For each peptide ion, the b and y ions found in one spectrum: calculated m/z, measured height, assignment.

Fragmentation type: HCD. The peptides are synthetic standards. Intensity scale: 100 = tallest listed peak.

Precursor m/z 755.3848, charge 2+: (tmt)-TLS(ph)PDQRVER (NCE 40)
> mz:175.119 i:83 assignment:y_1
> mz:304.162 i:13 assignment:y_2
> mz:331.218 i:100 assignment:b_1
> mz:344.198 i:17 assignment:y_5++
> mz:403.230 i:18 assignment:y_3
> mz:444.302 i:63 assignment:b_2
> mz:450.238 i:11 assignment:y_7++
> mz:687.390 i:85 assignment:y_5
> mz:823.380 i:12 assignment:b_5
> mz:899.469 i:25 assignment:y_7

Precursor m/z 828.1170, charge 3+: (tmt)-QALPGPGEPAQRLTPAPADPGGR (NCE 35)
> mz:175.119 i:3 assignment:y_1
> mz:358.229 i:9 assignment:b_1
> mz:386.215 i:100 assignment:y_4
> mz:429.266 i:18 assignment:b_2
> mz:542.350 i:27 assignment:b_3
> mz:696.424 i:3 assignment:b_5
> mz:716.399 i:2 assignment:b_12++
> mz:752.405 i:4 assignment:y_15++
> mz:823.465 i:3 assignment:b_14++
> mz:837.421 i:3 assignment:y_9
> mz:907.510 i:2 assignment:b_16++
> mz:938.469 i:1 assignment:y_10
> mz:971.000 i:8 assignment:y_20++
> mz:979.541 i:6 assignment:b_8
> mz:1027.542 i:3 assignment:y_21++
> mz:1049.068 i:38 assignment:b_19++
> mz:1051.553 i:1 assignment:y_11
> mz:1063.061 i:2 assignment:y_22++
> mz:1940.994 i:1 assignment:y_20

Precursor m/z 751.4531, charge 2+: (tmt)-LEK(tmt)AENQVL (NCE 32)
> mz:231.170 i:2 assignment:y_2
> mz:343.254 i:5 assignment:b_1
> mz:450.800 i:4 assignment:b_4++
> mz:472.297 i:5 assignment:b_2
> mz:515.321 i:14 assignment:b_5++
> mz:572.342 i:18 assignment:b_6++
> mz:636.372 i:100 assignment:b_7++
> mz:685.906 i:70 assignment:b_8++
> mz:829.555 i:1 assignment:b_3
> mz:900.592 i:1 assignment:b_4
> mz:1029.635 i:2 assignment:b_5
> mz:1030.609 i:3 assignment:y_7
> mz:1143.677 i:2 assignment:b_6
> mz:1159.652 i:3 assignment:y_8
> mz:1271.736 i:1 assignment:b_7

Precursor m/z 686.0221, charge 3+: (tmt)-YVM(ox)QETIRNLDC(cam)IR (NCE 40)
> mz:175.119 i:70 assignment:y_1
> mz:288.203 i:9 assignment:y_2
> mz:393.234 i:46 assignment:b_1
> mz:448.234 i:100 assignment:y_3
> mz:473.748 i:3 assignment:y_7++
> mz:492.302 i:46 assignment:b_2
> mz:530.290 i:13 assignment:y_8++
> mz:563.261 i:17 assignment:y_4
> mz:580.814 i:19 assignment:y_9++
> mz:639.337 i:10 assignment:b_3
> mz:645.335 i:6 assignment:y_10++
> mz:676.345 i:14 assignment:y_5
> mz:690.861 i:2 assignment:b_9++
> mz:709.364 i:10 assignment:y_11++
> mz:747.403 i:4 assignment:b_10++
> mz:767.396 i:5 assignment:b_4
> mz:790.388 i:35 assignment:y_6
> mz:804.916 i:8 assignment:b_11++
> mz:997.486 i:2 assignment:b_6

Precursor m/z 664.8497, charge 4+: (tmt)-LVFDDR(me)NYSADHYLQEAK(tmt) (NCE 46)
> mz:343.254 i:36 assignment:b_1
> mz:376.276 i:45 assignment:y_1
> mz:442.323 i:22 assignment:b_2
> mz:447.313 i:43 assignment:y_2
> mz:495.285 i:3 assignment:b_6++
> mz:552.306 i:8 assignment:b_7++
> mz:559.612 i:4 assignment:b_12+++
> mz:576.355 i:29 assignment:y_3
> mz:589.391 i:7 assignment:b_3
> mz:633.838 i:5 assignment:b_8++
> mz:677.354 i:9 assignment:b_9++
> mz:704.418 i:52 assignment:b_4
> mz:712.872 i:7 assignment:b_10++
> mz:770.386 i:100 assignment:b_11++
> mz:817.498 i:9 assignment:y_5
> mz:819.445 i:11 assignment:b_5
> mz:838.915 i:3 assignment:b_12++
> mz:1539.764 i:2 assignment:b_11

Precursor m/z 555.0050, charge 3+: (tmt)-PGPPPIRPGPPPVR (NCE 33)
> mz:175.119 i:90 assignment:y_1
> mz:283.176 i:10 assignment:y_5++
> mz:360.214 i:19 assignment:y_7++
> mz:371.240 i:1 assignment:y_3
> mz:384.244 i:40 assignment:b_2
> mz:438.264 i:2 assignment:y_8++
> mz:468.293 i:5 assignment:y_4
> mz:472.798 i:77 assignment:b_7++
> mz:481.297 i:7 assignment:b_3
> mz:543.333 i:3 assignment:y_10++
> mz:549.835 i:100 assignment:b_9++
> mz:565.346 i:9 assignment:y_5
> mz:591.859 i:5 assignment:y_11++
> mz:598.361 i:10 assignment:b_10++
> mz:622.367 i:6 assignment:y_6
> mz:640.385 i:22 assignment:y_12++
> mz:646.887 i:7 assignment:b_11++
> mz:668.896 i:14 assignment:y_13++
> mz:695.414 i:6 assignment:b_12++
> mz:719.420 i:55 assignment:y_7
> mz:744.948 i:53 assignment:b_13++
> mz:788.487 i:7 assignment:b_6

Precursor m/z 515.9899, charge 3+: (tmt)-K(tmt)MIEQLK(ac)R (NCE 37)
> mz:175.119 i:100 assignment:y_1
> mz:294.218 i:44 assignment:b_1++
> mz:345.224 i:10 assignment:y_2
> mz:359.738 i:54 assignment:b_2++
> mz:416.280 i:39 assignment:b_3++
> mz:458.309 i:10 assignment:y_3
> mz:480.801 i:64 assignment:b_4++
> mz:544.831 i:97 assignment:b_5++
> mz:586.367 i:20 assignment:y_4
> mz:601.373 i:44 assignment:b_6++
> mz:686.425 i:21 assignment:b_7++
> mz:715.410 i:22 assignment:y_5
> mz:718.469 i:2 assignment:b_2
> mz:828.494 i:9 assignment:y_6
> mz:831.553 i:1 assignment:b_3
> mz:959.534 i:14 assignment:y_7
> mz:1088.654 i:4 assignment:b_5
> mz:1201.738 i:2 assignment:b_6

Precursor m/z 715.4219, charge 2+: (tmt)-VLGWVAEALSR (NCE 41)
> mz:175.119 i:65 assignment:y_1
> mz:262.151 i:12 assignment:y_2
> mz:329.239 i:100 assignment:b_1
> mz:375.235 i:8 assignment:y_3
> mz:442.323 i:34 assignment:b_2
> mz:446.272 i:60 assignment:y_4
> mz:499.344 i:44 assignment:b_3
> mz:575.315 i:7 assignment:y_5
> mz:646.352 i:17 assignment:y_6
> mz:685.423 i:68 assignment:b_4
> mz:745.420 i:16 assignment:y_7
> mz:784.492 i:44 assignment:b_5
> mz:855.529 i:29 assignment:b_6
> mz:931.500 i:10 assignment:y_8
> mz:984.572 i:25 assignment:b_7
> mz:988.521 i:38 assignment:y_9
> mz:1055.609 i:15 assignment:b_8
> mz:1101.605 i:45 assignment:y_10
> mz:1168.693 i:2 assignment:b_9

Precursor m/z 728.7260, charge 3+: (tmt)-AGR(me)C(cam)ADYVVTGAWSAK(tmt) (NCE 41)
> mz:264.676 i:1 assignment:b_3++
> mz:301.207 i:3 assignment:b_1
> mz:358.229 i:2 assignment:b_2
> mz:376.276 i:23 assignment:y_1
> mz:380.210 i:2 assignment:b_5++
> mz:437.724 i:100 assignment:b_6++
> mz:447.313 i:23 assignment:y_2
> mz:519.255 i:33 assignment:b_7++
> mz:534.345 i:38 assignment:y_3
> mz:568.790 i:29 assignment:b_8++
> mz:618.324 i:16 assignment:b_9++
> mz:668.848 i:3 assignment:b_10++
> mz:697.358 i:7 assignment:b_11++
> mz:720.424 i:14 assignment:y_4
> mz:732.877 i:3 assignment:b_12++
> mz:791.461 i:3 assignment:y_5
> mz:848.483 i:10 assignment:y_6
> mz:874.440 i:18 assignment:b_6
> mz:949.530 i:9 assignment:y_7
> mz:1037.504 i:7 assignment:b_7
> mz:1048.599 i:4 assignment:y_8
> mz:1136.572 i:7 assignment:b_8
> mz:1464.747 i:1 assignment:b_12

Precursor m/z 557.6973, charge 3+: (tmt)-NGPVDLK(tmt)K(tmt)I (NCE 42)
> mz:344.213 i:49 assignment:b_1
> mz:401.235 i:31 assignment:b_2
> mz:423.812 i:19 assignment:y_3++
> mz:480.355 i:100 assignment:y_4++
> mz:489.360 i:33 assignment:y_2
> mz:498.287 i:4 assignment:b_3
> mz:537.868 i:9 assignment:y_5++
> mz:587.402 i:4 assignment:y_6++
> mz:591.866 i:9 assignment:b_7++
> mz:597.356 i:12 assignment:b_4
> mz:635.929 i:18 assignment:y_7++
> mz:664.439 i:30 assignment:y_8++
> mz:712.383 i:78 assignment:b_5
> mz:825.467 i:5 assignment:b_6
> mz:846.618 i:9 assignment:y_3
> mz:959.702 i:4 assignment:y_4
> mz:1074.729 i:6 assignment:y_5
> mz:1182.725 i:3 assignment:b_7

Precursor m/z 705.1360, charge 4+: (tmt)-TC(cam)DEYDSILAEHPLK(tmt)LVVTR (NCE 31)
> mz:535.673 i:17 assignment:y_12+++
> mz:577.895 i:83 assignment:y_8++
> mz:646.424 i:50 assignment:y_9++
> mz:710.945 i:50 assignment:y_10++
> mz:735.318 i:33 assignment:b_4
> mz:746.464 i:100 assignment:y_11++
> mz:803.006 i:83 assignment:y_12++
> mz:1013.408 i:17 assignment:b_6
> mz:1100.440 i:33 assignment:b_7
> mz:1213.524 i:17 assignment:b_8

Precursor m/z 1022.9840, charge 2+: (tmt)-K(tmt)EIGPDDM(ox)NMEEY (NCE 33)
> mz:182.081 i:8 assignment:y_1
> mz:311.124 i:2 assignment:y_2
> mz:440.166 i:1 assignment:y_3
> mz:549.832 i:61 assignment:b_6++
> mz:571.207 i:1 assignment:y_4
> mz:587.428 i:16 assignment:b_1
> mz:607.345 i:100 assignment:b_7++
> mz:680.863 i:15 assignment:b_8++
> mz:716.471 i:24 assignment:b_2
> mz:737.884 i:52 assignment:b_9++
> mz:803.404 i:22 assignment:b_10++
> mz:829.555 i:20 assignment:b_3
> mz:867.926 i:36 assignment:b_11++
> mz:932.447 i:21 assignment:b_12++
> mz:1098.656 i:11 assignment:b_6
> mz:1213.683 i:15 assignment:b_7
> mz:1216.413 i:1 assignment:y_10
> mz:1360.718 i:2 assignment:b_8
> mz:1474.761 i:1 assignment:b_9